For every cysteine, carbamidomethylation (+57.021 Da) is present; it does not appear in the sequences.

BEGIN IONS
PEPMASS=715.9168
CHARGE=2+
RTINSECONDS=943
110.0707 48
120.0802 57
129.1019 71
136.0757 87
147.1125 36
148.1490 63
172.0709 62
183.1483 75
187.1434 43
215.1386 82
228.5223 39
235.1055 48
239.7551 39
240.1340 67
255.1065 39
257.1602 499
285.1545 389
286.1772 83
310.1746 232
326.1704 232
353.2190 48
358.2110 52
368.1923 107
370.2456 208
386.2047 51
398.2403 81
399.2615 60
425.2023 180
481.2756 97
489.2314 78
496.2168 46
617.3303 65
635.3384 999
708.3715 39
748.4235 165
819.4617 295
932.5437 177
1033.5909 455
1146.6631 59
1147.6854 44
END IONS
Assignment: GGGLITLALPLDYK (almost certain, 99%)
Chemical formula: C67H111N15O19 | Calculated monoisotopic mass: 1429.8181 Da | Mass error: +0.7 ppm | Share of listed intensity explained: 85% | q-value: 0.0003 | Observed mass: 1429.819 Da | Order not fixed by the main ion series: P10-L11
Fragment assignments:
  129.10 y1-H2O
  136.08 Imm-Y
  147.11 y1
  172.07 b3
  187.14 internal IT-CO
  215.14 internal IT
  257.16 a4
  285.15 b4
  286.18 internal TLA
  310.17 y2
  326.17 internal PLD
  370.25 a5
  398.24 b5
  399.26 internal ITLA
  425.20 y3
  481.28 b6-H2O
  489.23 internal PLDY
  617.33 y5-H2O
  635.34 y5
  748.42 y6
  819.46 y7
  932.54 y8
  1033.59 y9
  1146.66 y10

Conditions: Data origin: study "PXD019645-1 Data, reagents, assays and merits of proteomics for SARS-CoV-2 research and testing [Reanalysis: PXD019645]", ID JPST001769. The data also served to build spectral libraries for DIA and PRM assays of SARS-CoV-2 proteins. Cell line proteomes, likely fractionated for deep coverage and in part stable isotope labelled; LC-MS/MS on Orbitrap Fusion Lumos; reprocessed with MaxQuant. Protease for the digest: trypsin. The data come from Orbitrap Fusion Lumos.